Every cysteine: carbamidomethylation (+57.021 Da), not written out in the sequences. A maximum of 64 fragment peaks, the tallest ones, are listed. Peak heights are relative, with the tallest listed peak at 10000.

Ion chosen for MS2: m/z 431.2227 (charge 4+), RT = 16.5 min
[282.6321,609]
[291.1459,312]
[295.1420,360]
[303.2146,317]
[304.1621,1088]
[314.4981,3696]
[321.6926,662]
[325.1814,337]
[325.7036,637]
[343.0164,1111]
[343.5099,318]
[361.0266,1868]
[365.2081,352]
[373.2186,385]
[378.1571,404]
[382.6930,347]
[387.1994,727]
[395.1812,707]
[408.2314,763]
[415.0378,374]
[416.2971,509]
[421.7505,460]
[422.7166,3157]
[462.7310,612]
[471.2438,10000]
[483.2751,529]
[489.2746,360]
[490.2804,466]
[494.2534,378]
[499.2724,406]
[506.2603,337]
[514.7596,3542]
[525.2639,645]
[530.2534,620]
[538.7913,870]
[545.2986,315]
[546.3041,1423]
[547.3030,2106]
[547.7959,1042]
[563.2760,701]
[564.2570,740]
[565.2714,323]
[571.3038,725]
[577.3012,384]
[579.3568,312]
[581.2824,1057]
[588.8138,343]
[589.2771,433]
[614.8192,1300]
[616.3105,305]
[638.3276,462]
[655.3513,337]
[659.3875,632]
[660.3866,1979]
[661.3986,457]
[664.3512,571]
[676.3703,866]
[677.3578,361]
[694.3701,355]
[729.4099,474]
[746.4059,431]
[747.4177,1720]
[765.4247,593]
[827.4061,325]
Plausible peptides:
#1 WAHVSISPASRPEER [0.99]
Monoisotopic mass: 1720.8645 Da; Cleavages seen: 9 of 14; Observed mass: 1720.862 Da; Residues the ladder does not order: W1-H3, S10-R11, P12-E13, E14-R15
Explained peaks:
304.1621: y2
530.2534: y4
387.1994: y6²⁺
422.7166: y7²⁺
471.2438: y8²⁺
314.4981: y8³⁺
514.7596: y9²⁺
343.5099: y9³⁺
571.3038: y10²⁺
614.8192: y11²⁺
664.3512: y12²⁺
395.1812: b3
494.2534: b4
581.2824: b5
291.1459: b5²⁺
694.3701: b6
827.4061: y7-NH3
462.7310: y8-NH3²⁺
655.3513: y12-H2O²⁺
563.2760: b5-H2O
638.3276: internal-PASRPE

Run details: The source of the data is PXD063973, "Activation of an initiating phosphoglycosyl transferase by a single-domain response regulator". Organism of origin: Myxococcus xanthus DK 1622. Recorded for this sample: strain: DK1622 background; material: cells. Proteins were cut into peptides with trypsin. Fragment spectra were generated by HCD and measured on Orbitrap Exploris 480.